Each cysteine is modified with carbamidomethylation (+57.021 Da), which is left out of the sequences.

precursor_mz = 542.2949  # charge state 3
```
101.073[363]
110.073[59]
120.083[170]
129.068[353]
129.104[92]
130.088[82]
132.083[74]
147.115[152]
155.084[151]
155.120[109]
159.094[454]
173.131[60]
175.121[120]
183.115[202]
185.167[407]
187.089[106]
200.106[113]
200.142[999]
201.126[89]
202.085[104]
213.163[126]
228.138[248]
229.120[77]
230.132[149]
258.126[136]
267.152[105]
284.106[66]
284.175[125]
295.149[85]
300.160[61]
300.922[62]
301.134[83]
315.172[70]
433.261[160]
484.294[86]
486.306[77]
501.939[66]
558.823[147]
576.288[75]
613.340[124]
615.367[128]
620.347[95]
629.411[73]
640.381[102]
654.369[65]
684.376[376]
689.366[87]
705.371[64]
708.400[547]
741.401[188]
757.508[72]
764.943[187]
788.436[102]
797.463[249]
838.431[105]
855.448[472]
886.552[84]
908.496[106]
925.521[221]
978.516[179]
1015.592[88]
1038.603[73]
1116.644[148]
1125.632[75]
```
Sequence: GAAWNSIQIAESLHK 99%
Mods: none | Monoisotopic mass: 1623.8369 Da | Precursor error: +16.0 ppm | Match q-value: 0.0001 | Protein: Aspartate-semialdehyde dehydrogenase (asd, A0AAW8R7L7) | Protein positions: 327-341 | Order not fixed by the main ion series: G1-A2, S12-L13
Peaks accounted for: 101.073 -> a2, 110.073 -> imm. H, 129.068 -> b2, 129.104 -> y1-H2O, 130.088 -> y1-NH3, 147.115 -> y1, 159.094 -> imm. W, 200.106 -> b3, 267.152 -> y2-NH3, 284.175 -> y2, 315.172 -> internal NSI, 484.294 -> y4, 613.340 -> y5, 620.347 -> y11++, 684.376 -> y6, 797.463 -> y7, 908.496 -> y8-NH3, 925.521 -> y8, 1038.603 -> y9, 1125.632 -> y10

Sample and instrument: Conditions of this sample: material: bacterial cells; medium: meat simulation medium; time: exponential growth phase. The peptides come from proteins digested with trypsin. Fragmentation was carried out by HCD, with Q Exactive HF-X as the instrument.